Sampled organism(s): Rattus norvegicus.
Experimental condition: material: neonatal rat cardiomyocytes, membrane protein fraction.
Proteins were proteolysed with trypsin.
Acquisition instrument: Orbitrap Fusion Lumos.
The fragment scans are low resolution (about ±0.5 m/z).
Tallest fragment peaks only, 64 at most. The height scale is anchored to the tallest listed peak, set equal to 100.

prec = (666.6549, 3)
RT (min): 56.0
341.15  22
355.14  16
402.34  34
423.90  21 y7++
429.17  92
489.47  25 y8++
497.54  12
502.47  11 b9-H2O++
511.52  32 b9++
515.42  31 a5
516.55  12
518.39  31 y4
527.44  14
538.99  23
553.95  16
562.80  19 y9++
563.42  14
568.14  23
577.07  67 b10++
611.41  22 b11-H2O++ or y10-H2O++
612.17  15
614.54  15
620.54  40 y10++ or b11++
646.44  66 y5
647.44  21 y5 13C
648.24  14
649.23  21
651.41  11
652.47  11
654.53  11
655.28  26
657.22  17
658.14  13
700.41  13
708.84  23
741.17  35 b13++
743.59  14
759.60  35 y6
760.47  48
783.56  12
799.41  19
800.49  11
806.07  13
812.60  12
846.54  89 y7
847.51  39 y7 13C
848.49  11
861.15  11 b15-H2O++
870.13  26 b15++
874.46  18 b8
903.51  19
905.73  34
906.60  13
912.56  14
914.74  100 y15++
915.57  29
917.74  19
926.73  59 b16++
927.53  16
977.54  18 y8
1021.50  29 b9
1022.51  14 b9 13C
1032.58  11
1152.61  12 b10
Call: AVSERDTDFMSLQEELK - 99%
Modified residues: none
Formula: C84H136N22O32S
Theoretical neutral mass: 1996.9412 Da
Explained intensity: 53%
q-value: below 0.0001
Species: Rattus norvegicus
Neutral mass: 1996.943 Da